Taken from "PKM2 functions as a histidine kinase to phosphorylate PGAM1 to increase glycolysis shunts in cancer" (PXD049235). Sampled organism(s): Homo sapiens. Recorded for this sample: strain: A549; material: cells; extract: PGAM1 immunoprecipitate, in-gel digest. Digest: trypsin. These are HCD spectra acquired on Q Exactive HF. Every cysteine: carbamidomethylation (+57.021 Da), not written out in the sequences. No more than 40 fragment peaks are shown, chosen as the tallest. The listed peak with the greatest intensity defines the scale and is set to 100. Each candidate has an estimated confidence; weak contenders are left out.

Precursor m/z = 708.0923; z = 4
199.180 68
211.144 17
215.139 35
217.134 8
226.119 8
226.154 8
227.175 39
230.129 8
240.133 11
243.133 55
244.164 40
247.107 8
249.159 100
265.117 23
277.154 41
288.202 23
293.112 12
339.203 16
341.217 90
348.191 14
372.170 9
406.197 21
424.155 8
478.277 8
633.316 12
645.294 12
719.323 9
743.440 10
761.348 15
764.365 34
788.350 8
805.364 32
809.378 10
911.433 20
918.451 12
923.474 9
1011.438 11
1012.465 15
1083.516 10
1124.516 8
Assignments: y6 (719.32); y8 (1011.44); y9 (1124.52); b2 (227.18); a2 (199.18)
Top hit: LLLEYLEEKYEEH[+15.9949]LYERDEGDK (30%)